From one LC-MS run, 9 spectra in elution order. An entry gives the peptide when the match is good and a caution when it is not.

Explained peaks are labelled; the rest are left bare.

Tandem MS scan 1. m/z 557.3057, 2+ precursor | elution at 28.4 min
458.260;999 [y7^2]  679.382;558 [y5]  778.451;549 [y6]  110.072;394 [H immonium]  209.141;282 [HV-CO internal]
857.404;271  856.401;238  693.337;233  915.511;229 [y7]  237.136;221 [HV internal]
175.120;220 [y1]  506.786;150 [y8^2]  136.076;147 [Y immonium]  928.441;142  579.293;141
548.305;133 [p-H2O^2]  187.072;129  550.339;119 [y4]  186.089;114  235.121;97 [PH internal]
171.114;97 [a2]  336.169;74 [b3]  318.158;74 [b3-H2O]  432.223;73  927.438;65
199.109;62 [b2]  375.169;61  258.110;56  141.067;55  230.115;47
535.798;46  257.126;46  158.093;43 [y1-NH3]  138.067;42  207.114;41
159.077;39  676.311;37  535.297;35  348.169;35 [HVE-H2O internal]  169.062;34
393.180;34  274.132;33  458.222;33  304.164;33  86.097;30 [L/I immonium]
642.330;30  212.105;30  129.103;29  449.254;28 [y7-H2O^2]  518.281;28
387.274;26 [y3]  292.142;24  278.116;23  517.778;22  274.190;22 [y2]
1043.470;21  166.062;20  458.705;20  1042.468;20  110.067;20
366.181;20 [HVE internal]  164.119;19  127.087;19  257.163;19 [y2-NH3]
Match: TPHVEYLVR, firm
Theoretical neutral mass: 1112.5978 Da
Matched intensity: 66%
Organism: Prevotella intermedia
Measured neutral mass: 1112.597 Da
Residues whose order the peaks leave open: none
Probable co-eluting peptide: ANAYNFQER, 2+, precursor 556.76. Ions: 186.089 (b2), 257.126 (b3), 304.164 (y2), 432.223 (y3), 579.293 (y4), 693.337 (y5), 856.401 (y6), 927.438 (y7)

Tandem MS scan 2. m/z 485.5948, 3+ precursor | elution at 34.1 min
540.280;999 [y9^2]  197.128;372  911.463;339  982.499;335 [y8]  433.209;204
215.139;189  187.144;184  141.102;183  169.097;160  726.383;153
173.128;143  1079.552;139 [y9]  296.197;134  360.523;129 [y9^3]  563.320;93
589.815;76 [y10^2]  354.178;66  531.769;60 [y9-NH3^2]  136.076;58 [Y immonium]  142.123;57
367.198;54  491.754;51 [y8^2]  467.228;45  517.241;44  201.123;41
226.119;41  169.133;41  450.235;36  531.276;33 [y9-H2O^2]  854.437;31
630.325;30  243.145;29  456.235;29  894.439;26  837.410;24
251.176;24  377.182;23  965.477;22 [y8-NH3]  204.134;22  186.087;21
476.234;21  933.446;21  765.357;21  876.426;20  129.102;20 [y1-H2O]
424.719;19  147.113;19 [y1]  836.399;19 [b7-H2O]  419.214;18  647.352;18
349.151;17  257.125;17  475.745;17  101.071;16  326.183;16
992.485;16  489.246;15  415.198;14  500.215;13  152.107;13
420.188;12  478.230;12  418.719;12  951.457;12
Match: YIVPFSM[Oxidation]NLNLK, good
Theoretical neutral mass: 1453.7639 Da
Matched intensity: 38%
Measured neutral mass: 1453.763 Da
Residues whose order the peaks leave open: Y1-I2, F5-L11

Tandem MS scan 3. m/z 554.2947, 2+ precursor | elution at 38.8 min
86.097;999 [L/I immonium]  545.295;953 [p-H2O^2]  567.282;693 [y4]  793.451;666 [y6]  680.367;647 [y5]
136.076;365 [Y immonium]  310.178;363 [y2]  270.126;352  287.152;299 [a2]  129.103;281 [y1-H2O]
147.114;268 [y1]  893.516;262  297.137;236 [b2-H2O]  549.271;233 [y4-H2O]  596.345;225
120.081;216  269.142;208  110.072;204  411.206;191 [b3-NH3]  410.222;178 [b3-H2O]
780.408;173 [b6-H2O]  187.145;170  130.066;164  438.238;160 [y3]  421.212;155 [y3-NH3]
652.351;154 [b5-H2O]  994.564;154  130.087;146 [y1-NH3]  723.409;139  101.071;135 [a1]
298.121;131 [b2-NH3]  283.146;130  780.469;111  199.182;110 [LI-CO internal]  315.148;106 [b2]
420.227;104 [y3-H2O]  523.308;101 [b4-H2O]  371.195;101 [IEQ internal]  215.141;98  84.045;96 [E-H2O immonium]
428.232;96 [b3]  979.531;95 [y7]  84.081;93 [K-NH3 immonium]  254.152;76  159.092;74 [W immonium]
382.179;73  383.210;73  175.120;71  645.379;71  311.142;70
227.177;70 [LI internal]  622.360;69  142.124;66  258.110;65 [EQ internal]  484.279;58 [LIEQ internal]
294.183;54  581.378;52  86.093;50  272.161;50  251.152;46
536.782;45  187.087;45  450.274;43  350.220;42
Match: QWLIEQYK, firm
Theoretical neutral mass: 1106.5760 Da
Matched intensity: 71%
Organism: Prevotella intermedia
Measured neutral mass: 1106.575 Da
Residues whose order the peaks leave open: none
Probable co-eluting peptide: ITGLTTAGVFK, 2+, precursor 554.32. Ions: 215.141 (b2), 272.161 (b3), 294.183 (y2), 450.274 (y4), 622.360 (y6), 723.409 (y7), 893.516 (y9), 994.564 (y10)

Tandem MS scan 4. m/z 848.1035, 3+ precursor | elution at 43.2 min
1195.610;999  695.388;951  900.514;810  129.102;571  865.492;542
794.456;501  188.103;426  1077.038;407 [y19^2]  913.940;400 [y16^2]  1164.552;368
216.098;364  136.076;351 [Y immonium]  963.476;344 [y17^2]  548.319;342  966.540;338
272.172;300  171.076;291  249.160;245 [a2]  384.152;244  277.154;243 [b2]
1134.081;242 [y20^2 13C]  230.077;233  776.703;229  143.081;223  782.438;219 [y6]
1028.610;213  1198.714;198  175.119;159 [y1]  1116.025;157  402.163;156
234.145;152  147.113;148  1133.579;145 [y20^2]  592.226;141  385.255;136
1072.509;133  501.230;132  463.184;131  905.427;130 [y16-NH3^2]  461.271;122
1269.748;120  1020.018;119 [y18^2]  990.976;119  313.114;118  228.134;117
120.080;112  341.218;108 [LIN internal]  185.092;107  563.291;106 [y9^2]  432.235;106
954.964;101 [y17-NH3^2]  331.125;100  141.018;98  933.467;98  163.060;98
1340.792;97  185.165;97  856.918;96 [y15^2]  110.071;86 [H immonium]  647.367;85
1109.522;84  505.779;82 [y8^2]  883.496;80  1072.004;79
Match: YLINLVNSNATVDDIDHLSNRR, good
Theoretical neutral mass: 2541.2936 Da
Matched intensity: 24%
Organism: Prevotella intermedia
Measured neutral mass: 2541.289 Da
Residues whose order the peaks leave open: Y1-L2, S8-D13, I15-D16, H17-R21

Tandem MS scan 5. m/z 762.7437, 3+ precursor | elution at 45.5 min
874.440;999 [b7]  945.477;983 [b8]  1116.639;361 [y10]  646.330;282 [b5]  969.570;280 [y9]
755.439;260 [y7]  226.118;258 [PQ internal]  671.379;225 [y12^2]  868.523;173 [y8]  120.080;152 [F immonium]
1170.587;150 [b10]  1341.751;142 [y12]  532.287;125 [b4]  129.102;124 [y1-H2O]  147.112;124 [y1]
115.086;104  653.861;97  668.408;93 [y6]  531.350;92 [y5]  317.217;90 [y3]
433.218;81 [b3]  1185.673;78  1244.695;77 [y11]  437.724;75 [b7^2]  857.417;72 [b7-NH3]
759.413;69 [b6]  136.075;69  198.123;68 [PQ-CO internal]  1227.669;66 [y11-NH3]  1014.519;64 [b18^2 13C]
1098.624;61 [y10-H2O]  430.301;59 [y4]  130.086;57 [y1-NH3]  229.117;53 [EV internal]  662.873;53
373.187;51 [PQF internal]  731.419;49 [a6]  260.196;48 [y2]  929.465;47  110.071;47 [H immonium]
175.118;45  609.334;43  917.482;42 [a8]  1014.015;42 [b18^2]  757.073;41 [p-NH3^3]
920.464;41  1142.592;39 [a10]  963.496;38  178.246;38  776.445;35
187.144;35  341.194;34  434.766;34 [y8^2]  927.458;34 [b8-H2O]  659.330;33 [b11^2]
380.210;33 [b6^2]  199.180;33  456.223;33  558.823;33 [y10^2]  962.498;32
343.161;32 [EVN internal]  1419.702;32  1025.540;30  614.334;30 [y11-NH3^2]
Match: RFEVNLDAPQFTLSHTIGLK, firm
Theoretical neutral mass: 2285.2168 Da
Matched intensity: 87%
Measured neutral mass: 2285.209 Da
Residues whose order the peaks leave open: R1-E3

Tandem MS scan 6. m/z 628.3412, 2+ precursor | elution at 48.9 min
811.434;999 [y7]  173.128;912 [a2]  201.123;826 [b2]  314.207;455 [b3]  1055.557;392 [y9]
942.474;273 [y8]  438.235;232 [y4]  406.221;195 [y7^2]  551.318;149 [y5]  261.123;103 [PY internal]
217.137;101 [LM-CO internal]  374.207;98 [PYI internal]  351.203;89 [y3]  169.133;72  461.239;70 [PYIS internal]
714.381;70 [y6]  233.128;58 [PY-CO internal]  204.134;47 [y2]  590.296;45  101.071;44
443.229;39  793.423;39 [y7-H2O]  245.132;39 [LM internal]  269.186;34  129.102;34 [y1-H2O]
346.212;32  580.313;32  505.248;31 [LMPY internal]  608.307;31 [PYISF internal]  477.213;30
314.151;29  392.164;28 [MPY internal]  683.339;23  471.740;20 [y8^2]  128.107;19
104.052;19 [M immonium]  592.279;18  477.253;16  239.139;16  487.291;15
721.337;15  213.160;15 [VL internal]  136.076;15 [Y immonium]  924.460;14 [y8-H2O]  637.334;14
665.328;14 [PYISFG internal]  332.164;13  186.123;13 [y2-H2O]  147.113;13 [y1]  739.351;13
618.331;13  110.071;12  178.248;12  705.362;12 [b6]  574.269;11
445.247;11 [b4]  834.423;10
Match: TVLMPYISFGK, firm
Theoretical neutral mass: 1254.6682 Da
Matched intensity: 90%
Measured neutral mass: 1254.668 Da
Residues whose order the peaks leave open: T1-V2

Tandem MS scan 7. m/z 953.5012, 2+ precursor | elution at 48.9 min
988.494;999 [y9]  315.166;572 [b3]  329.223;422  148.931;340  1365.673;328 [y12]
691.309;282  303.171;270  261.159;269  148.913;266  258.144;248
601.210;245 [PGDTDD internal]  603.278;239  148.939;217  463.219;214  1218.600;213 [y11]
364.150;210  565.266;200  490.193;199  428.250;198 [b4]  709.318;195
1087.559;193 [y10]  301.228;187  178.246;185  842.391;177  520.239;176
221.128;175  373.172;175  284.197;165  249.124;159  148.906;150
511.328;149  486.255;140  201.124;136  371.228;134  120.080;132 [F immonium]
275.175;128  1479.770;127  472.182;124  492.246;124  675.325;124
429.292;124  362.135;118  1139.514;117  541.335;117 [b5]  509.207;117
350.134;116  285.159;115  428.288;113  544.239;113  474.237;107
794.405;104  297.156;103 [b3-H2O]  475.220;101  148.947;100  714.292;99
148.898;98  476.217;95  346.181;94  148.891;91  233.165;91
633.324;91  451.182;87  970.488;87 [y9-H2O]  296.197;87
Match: NSLLLFMVPGDTDDIKK, good
Theoretical neutral mass: 1904.9918 Da
Matched intensity: 27%
Measured neutral mass: 1904.988 Da
Residues whose order the peaks leave open: N1-L3, P9-K17

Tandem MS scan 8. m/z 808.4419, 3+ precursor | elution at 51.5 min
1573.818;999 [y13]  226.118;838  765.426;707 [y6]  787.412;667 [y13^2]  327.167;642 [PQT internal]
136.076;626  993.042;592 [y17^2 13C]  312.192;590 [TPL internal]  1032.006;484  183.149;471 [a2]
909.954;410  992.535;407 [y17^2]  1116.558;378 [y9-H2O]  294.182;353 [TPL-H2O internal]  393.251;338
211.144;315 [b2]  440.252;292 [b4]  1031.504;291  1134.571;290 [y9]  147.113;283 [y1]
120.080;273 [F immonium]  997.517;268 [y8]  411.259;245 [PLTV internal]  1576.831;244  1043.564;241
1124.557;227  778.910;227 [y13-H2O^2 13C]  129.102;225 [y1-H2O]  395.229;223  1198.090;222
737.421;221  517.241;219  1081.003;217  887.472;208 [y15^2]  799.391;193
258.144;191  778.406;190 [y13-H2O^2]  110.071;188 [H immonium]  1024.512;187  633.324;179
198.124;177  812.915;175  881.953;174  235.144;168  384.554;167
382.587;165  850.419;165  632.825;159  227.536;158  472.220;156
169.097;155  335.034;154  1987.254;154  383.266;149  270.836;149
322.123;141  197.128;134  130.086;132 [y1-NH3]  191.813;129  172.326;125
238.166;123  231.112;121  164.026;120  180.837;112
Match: IPQTPLTVPLTQHTMPFFNIK, good
Theoretical neutral mass: 2422.3083 Da
Matched intensity: 50%
Measured neutral mass: 2422.304 Da
Residues whose order the peaks leave open: I1-P2, Q3-T4, P5-L6, T7-V8, P9-Q12, T14-M15, P16-I20

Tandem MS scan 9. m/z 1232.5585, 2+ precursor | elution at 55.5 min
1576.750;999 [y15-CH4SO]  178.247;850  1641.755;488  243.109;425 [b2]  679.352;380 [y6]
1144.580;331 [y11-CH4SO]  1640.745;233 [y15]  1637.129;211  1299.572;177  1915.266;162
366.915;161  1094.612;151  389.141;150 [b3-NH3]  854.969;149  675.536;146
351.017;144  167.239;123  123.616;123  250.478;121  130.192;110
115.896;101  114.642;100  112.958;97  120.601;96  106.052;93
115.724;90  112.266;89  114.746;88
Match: NQYSMSLPGFMPM[Oxidation]IGDAFGQTR, speculative / NQYSMSLPGFM[Oxidation]PMIGDAFGQTR, speculative
Localization is not certain.
Measured neutral mass: 2463.102 Da

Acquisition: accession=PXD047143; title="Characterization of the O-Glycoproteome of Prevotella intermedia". The sample analysed here came from Prevotella intermedia ATCC 25611 = DSM 20706. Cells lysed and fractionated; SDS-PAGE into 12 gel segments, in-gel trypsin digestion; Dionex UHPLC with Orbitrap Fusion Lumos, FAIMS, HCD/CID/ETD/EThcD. Conditions of this sample: strain: ATCC 25611. The proteins underwent trypsin digestion. The instrument was Orbitrap Fusion Lumos.